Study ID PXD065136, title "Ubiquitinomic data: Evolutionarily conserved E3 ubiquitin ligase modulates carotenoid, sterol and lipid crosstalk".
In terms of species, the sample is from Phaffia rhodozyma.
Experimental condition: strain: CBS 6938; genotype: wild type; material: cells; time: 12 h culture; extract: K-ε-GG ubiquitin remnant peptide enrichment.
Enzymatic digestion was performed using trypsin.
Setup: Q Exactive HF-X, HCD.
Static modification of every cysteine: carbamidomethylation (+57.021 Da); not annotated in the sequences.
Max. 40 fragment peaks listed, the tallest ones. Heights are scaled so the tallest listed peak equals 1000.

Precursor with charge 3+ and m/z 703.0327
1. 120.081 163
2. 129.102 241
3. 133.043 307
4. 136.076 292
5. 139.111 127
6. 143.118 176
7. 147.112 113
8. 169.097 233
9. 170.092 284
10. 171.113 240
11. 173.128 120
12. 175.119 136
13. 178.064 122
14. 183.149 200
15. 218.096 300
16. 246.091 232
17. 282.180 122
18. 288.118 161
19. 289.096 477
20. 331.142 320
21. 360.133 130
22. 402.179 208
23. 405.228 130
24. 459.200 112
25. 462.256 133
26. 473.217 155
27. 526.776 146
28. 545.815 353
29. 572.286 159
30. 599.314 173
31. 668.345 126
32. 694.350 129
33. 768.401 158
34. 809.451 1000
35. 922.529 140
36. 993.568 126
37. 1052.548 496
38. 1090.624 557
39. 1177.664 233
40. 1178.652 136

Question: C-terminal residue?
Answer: K = lysine.

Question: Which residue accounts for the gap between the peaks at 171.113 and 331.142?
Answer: A gap of 160.029 fits cysteine (C) with carbamidomethylation, residue mass 160.031.

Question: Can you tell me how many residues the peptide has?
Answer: The peptide has 20 residues.

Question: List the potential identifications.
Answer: VACQIASAESPALPIHSIDK
Est. probability: 0.99

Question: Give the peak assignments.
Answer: 147.112 -> y1; 462.256 -> y4; 599.314 -> y5; 809.451 -> y7; 405.228 -> y7^2; 922.529 -> y8; 993.568 -> y9; 1090.624 -> y10; 545.815 -> y10^2; 1177.664 -> y11; 768.401 -> y15^2; 171.113 -> b2; 331.142 -> b3; 459.200 -> b4; 572.286 -> b5; 129.102 -> y1-18; 143.118 -> a2; 169.097 -> int PA; 282.180 -> int PAL; 288.118 -> int SAE; 289.096 -> int CQ; 360.133 -> int ACQ; 402.179 -> int CQI; 473.217 -> int ACQI; 133.043 -> imm. C(cam)

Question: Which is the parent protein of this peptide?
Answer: 3-isopropylmalate dehydrogenase (A0A0F7SV91), residues 172 to 191.

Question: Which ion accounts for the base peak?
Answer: m/z 809.451: y7, the last 7 residues (PIHSIDK), charge 1+.

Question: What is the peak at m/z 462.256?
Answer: The ion at m/z 462.256 is y4, corresponding to the last 4 residues (SIDK), charge 1+.

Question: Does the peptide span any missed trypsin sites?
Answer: Zero.